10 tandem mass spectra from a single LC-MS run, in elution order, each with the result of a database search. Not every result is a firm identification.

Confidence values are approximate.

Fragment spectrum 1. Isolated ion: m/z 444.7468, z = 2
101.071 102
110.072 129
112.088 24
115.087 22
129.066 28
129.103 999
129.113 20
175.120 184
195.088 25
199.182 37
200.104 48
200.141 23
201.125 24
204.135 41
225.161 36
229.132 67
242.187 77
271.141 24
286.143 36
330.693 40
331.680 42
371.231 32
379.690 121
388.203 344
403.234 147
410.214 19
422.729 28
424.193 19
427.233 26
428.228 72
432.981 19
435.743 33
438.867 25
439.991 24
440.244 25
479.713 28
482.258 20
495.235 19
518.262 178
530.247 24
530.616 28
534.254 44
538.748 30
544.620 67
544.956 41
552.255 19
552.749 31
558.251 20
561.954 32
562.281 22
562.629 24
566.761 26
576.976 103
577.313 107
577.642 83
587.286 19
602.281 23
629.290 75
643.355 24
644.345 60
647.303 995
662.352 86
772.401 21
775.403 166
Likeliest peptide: LKEDVER, probability 0.80
Observed mass: 887.479 Da
Explained peaks: 112.088 is imm R-NH3, 129.113 is imm R, 175.120 is y1, 225.161 is b2-NH3, 242.187 is b2, 371.231 is b3, 379.690 is y6-NH3++, 388.203 is y6++, 403.234 is y3, 435.743 is p-H2O++, 518.262 is y4, 629.290 is y5-H2O, 647.303 is y5, 775.403 is y6

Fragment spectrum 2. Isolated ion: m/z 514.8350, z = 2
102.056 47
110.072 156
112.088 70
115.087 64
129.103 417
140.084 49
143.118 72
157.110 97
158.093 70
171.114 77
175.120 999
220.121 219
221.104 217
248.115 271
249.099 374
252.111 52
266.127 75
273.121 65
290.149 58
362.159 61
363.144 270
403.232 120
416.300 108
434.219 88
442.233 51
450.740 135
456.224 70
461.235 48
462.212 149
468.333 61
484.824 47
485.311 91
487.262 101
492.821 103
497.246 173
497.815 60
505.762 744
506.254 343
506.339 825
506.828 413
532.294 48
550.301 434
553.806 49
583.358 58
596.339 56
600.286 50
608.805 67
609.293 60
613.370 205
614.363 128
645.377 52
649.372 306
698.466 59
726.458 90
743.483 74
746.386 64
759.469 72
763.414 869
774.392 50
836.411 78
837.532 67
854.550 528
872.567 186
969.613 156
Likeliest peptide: RLTLEIKR, probability 0.80
Observed mass: 1027.655 Da
Explained peaks: 102.056 is imm E, 112.088 is imm R-NH3, 157.110 is y1-H2O, 158.093 is y1-NH3, 175.120 is y1, 416.300 is y3, 596.339 is b5-NH3, 613.370 is b5, 726.458 is b6, 759.469 is y6, 854.550 is b7, 872.567 is y7

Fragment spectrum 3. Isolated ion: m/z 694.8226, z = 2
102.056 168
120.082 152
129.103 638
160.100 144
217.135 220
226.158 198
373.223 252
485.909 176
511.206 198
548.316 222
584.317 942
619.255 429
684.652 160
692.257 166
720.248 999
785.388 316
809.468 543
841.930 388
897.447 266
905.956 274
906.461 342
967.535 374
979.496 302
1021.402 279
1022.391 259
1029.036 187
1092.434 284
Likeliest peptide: unknown
Observed mass: 1387.631 Da

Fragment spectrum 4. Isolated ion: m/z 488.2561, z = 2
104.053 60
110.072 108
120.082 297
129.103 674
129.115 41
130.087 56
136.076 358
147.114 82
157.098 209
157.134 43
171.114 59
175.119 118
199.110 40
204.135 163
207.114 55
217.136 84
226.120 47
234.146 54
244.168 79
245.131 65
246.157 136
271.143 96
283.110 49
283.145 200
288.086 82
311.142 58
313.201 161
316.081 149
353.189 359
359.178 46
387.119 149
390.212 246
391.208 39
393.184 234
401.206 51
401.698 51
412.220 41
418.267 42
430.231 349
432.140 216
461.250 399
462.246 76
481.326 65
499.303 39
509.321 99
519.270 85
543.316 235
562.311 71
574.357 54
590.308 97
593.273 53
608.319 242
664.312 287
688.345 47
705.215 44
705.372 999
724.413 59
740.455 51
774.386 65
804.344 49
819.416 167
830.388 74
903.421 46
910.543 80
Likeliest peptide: no reliable match
Observed mass: 974.498 Da

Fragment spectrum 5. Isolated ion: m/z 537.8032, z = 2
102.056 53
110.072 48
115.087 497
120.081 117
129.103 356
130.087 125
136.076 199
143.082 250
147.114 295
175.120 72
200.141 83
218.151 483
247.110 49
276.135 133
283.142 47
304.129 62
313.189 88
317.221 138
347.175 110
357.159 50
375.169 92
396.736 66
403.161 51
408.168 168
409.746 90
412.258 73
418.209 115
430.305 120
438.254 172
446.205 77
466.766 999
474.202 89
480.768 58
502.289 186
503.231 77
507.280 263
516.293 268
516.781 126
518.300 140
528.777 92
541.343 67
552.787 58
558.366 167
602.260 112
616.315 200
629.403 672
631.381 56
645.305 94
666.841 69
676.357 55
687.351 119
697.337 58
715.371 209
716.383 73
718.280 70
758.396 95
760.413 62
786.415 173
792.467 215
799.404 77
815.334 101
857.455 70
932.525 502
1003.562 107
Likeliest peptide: KM[Oxidation]VKDPAAAK, probability 0.30
Observed mass: 1073.592 Da
Explained peaks: 129.103 is y1-H2O, 130.087 is y1-NH3, 147.114 is y1, 200.141 is y2-H2O, 218.151 is y2, 276.135 is b2, 715.371 is b6, 786.415 is b7, 857.455 is b8

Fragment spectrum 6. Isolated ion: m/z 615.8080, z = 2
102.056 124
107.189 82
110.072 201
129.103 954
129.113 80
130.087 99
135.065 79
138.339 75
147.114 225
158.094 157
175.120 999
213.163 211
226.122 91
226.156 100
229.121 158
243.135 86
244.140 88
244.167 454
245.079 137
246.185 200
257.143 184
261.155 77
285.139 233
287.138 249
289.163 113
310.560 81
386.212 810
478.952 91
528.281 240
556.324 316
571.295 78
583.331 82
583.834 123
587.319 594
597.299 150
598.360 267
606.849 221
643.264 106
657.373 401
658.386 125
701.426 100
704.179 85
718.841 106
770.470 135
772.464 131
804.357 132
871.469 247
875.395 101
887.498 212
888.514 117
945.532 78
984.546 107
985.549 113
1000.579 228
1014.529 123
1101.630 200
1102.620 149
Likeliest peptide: ESDELTGIPNR, probability 0.90
Protein match: diguanylate cyclase (C3Y92_11820, A0A4P6HVF9)
Protein positions: 247-257
Observed mass: 1229.601 Da
Explained peaks: 102.056 is a1, 129.113 is imm R, 158.094 is y1-NH3, 175.120 is y1, 289.163 is y2, 556.324 is y5, 657.373 is y6, 1014.529 is y9
Probably mixed in: KTLDAAAAEIVK, charge 2, m/z 615.36; its peaks: 147.114 is y1, 246.185 is y2, 701.426 is y7, 772.464 is y8, 984.546 is b10, 1000.579 is y10

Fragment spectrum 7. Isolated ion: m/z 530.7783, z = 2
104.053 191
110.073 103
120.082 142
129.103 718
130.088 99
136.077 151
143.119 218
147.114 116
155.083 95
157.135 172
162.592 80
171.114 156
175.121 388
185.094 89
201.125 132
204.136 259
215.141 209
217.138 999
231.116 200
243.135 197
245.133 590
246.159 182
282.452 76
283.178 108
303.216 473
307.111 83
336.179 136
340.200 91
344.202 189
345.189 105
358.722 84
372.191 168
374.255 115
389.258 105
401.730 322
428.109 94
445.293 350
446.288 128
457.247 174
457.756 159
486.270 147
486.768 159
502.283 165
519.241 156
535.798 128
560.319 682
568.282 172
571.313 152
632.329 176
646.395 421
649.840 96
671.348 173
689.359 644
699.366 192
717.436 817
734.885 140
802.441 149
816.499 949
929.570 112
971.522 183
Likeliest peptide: [Gln->pyro-Glu]-QFLEDAKAR, probability 0.98
Protein match: Polyhydroxyalkanoate synthesis regulator (C3Y92_15095, A0A4V0YR41)
Protein positions: 41-49
Observed mass: 1059.542 Da
Explained peaks: 120.082 is imm F, 175.121 is y1, 231.116 is a2, 246.159 is y2, 336.179 is y6-H2O++, 344.202 is a3, 345.189 is y6++, 372.191 is b3, 374.255 is y3, 401.730 is y7++, 445.293 is y4, 560.319 is y5, 671.348 is y6-H2O, 689.359 is y6, 802.441 is y7

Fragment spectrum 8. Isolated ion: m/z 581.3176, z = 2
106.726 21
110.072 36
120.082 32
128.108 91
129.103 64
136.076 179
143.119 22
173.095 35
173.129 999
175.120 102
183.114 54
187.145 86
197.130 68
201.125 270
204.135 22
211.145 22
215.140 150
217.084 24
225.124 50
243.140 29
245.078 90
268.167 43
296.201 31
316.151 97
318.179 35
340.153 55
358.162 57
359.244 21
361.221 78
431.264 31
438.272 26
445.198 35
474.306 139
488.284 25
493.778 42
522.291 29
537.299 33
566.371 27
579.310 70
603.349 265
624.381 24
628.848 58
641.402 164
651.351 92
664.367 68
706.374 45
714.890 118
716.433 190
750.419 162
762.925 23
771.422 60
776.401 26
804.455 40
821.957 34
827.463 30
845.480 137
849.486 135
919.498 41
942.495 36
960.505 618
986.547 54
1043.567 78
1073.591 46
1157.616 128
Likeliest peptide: SIDELELSVR via the M+1 peak, probability 0.90
Observed mass: 1160.621 Da (M+1 peak)
Explained peaks: 173.129 is a2, 175.120 is y1, 183.114 is b2-H2O, 201.125 is b2, 217.084 is int. DE-CO, 245.078 is int. DE, 316.151 is b3, 340.153 is int. IDE-H2O, 358.162 is int. IDE, 361.221 is y3, 445.198 is b4, 474.306 is y4, 537.299 is y9++, 603.349 is y5, 716.433 is y6, 827.463 is y7-H2O, 845.480 is y7, 942.495 is y8-H2O, 960.505 is y8, 1073.591 is y9
Probably mixed in: VTLTAVNGHVVYELAR, charge 3, m/z 581.33; its peaks: 359.244 is y3, 488.284 is y4, 651.351 is y5, 750.419 is y6, 849.486 is y7, 986.547 is y8, 1043.567 is y9, 1157.616 is y10

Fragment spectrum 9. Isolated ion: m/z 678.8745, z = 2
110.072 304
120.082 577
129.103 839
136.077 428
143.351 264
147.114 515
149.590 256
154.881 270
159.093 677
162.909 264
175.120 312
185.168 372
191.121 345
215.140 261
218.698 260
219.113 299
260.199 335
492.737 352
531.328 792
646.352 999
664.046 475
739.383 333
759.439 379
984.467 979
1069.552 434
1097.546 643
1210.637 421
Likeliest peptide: unidentified
Observed mass: 1355.734 Da

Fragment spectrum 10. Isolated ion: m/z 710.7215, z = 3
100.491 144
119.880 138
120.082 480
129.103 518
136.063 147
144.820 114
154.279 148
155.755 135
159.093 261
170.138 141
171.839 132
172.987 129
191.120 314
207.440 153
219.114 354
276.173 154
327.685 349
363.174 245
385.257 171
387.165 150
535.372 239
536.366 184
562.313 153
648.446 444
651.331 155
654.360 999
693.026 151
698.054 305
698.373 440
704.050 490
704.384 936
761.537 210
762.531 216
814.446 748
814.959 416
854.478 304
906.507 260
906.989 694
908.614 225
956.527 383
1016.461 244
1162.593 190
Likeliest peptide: unassigned
Observed mass: 2129.143 Da

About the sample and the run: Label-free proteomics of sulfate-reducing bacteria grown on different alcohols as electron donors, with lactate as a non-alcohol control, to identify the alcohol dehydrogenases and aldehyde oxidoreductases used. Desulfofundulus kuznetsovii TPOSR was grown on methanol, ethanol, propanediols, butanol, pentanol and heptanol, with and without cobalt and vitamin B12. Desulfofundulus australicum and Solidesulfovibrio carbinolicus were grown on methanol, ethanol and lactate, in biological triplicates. Conditions of this sample: material: cells; genotype: wild type; treatment: electron donor: ethanol; dose: 20 mM; medium: sulfate basal medium with cobalt and vitamin B12; time: mid-exponential phase. Protein cleavage by trypsin. Data were collected with HCD fragmentation on Orbitrap Exploris 480.